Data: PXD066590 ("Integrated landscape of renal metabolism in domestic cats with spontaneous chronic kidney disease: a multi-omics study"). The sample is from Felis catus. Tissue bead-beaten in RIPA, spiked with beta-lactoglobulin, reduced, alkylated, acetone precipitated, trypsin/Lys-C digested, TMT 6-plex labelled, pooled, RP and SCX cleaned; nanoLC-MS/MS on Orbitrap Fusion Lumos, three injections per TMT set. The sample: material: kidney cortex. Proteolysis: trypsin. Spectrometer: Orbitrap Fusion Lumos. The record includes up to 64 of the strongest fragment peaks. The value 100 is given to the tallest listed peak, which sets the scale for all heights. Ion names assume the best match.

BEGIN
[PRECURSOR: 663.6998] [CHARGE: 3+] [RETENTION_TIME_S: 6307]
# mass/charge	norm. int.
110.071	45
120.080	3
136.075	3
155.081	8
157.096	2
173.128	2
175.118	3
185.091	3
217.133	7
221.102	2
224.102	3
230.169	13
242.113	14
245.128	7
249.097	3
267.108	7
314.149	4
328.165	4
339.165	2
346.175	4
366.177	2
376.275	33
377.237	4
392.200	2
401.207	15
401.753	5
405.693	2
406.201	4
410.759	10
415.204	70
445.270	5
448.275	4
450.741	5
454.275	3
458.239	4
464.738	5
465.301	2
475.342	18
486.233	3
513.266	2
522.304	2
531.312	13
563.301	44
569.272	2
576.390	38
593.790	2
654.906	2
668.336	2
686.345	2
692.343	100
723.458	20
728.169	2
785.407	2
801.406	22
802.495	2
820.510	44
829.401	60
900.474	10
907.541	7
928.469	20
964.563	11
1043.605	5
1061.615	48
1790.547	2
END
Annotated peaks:
376.275  y1
475.342  y2
576.390  y3
723.458  y4
820.510  y5
410.759  y5^2
907.541  y6
454.275  y6^2
964.563  y7
1061.615  y8
531.312  y8^2
377.237  b1
448.275  b2
563.301  b3
692.343  b4
829.401  b5
415.204  b5^2
928.469  b6
464.738  b6^2
513.266  b7^2
802.495  y5-18
401.753  y5-18^2
445.270  y6-18^2
1043.605  y8-18
522.304  y8-18^2
406.201  b5-18^2
801.406  a5
900.474  a6
155.081  int PG
157.096  int SP-28
185.091  int SP
217.133  int PF-28
224.102  int PGS-18
242.113  int PGS
245.128  int PF
249.097  int EH-18
267.108  int EH
328.165  int PFT-18
339.165  int PGSP
346.175  int PFT
366.177  int EHV
486.233  int PGSPF
110.071  Imm-H
120.080  Imm-F
230.169  cleaved tag
Putative IDs:
* [TMT6plex]-FADEHVPGSPFTVK[TMT6plex], probability 0.99
PTMs: a TMT 6/10/11-plex tag on the N-terminus and a TMT 6/10/11-plex tag on K14 | Chemical formula: C87[13C]8H143N19[15N]2O25 | Precursor error: +0.1 ppm | Share of listed intensity explained: 93% | Cleavages seen: 13 of 13 | From protein: Calponin-homology (CH) domain-containing protein (FLNB, A0ABI7YC43) | Location: 2106-2119 | Precursor neutral mass: 1988.078 Da | Order not shown by the fragments: none